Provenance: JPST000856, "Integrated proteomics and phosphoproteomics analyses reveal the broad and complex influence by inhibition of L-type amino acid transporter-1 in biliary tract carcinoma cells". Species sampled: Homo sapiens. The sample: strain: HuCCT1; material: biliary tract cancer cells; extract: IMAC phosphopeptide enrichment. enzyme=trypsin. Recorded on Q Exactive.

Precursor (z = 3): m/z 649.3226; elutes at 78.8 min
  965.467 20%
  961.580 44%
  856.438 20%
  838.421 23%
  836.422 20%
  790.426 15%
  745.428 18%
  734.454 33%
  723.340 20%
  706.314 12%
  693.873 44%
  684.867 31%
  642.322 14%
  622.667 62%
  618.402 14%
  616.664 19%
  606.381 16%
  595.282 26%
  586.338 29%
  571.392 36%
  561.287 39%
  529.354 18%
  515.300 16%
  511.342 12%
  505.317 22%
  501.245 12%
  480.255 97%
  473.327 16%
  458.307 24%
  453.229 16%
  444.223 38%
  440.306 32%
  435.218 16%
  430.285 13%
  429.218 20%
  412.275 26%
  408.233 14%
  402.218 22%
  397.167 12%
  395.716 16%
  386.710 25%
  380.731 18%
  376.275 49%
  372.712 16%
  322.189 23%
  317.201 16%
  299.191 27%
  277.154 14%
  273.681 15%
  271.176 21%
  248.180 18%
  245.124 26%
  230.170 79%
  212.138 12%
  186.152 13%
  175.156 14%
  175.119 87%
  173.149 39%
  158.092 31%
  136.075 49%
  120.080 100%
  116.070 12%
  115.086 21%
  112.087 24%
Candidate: (tmt)-SLVT(ph)DRELQDAFSR, probability 0.85 / (tmt)-S(ph)LVTDRELQDAFSR, probability 0.10
PTMs: a TMT 6/10/11-plex tag on the N-terminus and phosphorylation on T4
Elemental formula: C77[13C]4H134N22[15N]O30P
Monoisotopic mass: 1944.9509 Da
Precursor mass error: -2.5 ppm
Species: Homo sapiens
Observed mass: 1944.946 Da
Fragment matches, assuming the first:
ion	m/z
y(1)	175.12
y(4)	480.26
y(5)	595.28
y(6)	723.34
y(7)	836.42
y(8)	965.47
y(9)++	561.29
b(1)	317.20
b(2)	430.29
b(3)	529.35
y(1)-NH3	158.09
y(2)-NH3	245.12
y(6)-NH3	706.31
b(2)-H2O	412.28
b(3)-H2O	511.34
b(10)-H3PO4++	684.87
precursor-H3PO4+++	616.66
Imm-R-NH3	112.09
Imm-F	120.08
intact tag	230.17